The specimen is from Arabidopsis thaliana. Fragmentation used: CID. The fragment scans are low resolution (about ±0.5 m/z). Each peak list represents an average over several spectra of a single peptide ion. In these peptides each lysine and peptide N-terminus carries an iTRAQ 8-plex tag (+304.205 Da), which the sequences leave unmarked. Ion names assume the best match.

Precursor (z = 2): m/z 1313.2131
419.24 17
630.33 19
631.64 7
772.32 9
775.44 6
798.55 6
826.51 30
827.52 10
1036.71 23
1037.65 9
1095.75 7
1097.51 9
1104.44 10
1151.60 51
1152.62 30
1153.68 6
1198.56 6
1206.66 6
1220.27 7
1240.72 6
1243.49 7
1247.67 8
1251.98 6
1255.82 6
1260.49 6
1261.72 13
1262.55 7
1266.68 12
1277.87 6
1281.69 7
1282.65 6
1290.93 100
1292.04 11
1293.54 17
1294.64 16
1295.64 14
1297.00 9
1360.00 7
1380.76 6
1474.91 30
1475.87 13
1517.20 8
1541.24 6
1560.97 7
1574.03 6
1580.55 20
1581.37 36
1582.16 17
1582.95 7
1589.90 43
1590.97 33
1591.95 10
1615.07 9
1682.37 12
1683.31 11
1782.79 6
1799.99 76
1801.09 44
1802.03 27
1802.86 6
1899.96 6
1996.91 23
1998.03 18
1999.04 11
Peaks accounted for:
y7: 775.44
y10 +VNY: 1151.60
y11 +D: 1266.68
y14 +PLI: 1589.90
y16 +PI: 1799.99
y20^2: 1104.44
b1 +N: 419.24
b3 +PN: 630.33
b5 +PV: 826.51
b7 +PI: 1036.71
b10 +PLI: 1360.00
b11 +D: 1474.91
b12 +V: 1574.03
a5: 798.55
b5 13C: 827.52
b7 13C: 1037.65
y10 13C: 1152.62
b11 13C: 1475.87
y14 13C: 1590.97
y16 13C: 1801.09
Sequences that fit:
- NPNPVPIPLIDVNYLVESDGR | 90%
Calculated mass: 2624.4117 Da
Explained intensity: 46%